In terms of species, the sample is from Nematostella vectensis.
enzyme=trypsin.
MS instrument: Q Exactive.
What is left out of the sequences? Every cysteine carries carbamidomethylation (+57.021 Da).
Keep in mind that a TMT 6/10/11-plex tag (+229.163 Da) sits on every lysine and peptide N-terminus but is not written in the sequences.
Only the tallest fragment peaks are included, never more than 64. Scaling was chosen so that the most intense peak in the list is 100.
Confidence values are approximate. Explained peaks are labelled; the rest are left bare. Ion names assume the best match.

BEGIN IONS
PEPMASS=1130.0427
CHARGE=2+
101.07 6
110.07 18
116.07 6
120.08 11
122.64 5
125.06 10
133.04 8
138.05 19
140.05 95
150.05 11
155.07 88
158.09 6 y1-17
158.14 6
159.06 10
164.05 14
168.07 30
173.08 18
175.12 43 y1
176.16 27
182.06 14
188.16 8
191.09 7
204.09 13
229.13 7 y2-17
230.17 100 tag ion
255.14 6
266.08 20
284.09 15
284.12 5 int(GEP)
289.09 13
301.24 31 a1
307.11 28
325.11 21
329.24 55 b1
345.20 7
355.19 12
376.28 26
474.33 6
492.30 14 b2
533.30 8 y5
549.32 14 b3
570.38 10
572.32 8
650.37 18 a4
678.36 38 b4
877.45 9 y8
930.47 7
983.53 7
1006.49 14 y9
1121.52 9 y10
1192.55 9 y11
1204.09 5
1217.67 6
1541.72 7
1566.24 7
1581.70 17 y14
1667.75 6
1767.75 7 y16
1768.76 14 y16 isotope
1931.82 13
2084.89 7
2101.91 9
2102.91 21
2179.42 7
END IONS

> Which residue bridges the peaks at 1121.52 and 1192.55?
Delta = 71.03; match: alanine (A) (residue mass 71.04).

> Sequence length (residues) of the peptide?
Length: 18 residues.

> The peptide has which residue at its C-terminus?
Arginine [R].

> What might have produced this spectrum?
VYGEPEYADETGWSSLAR (high, 99%)

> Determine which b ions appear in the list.
b1, b2, b3 and b4.

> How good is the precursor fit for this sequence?
The computed m/z is 1130.0420; the error is therefore +0.6 ppm.

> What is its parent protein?
glutamine--fructose-6-phosphate transaminase (isomerizing) (NEMVEDRAFT_v1g175439, A7SXV0), residues 230 to 247.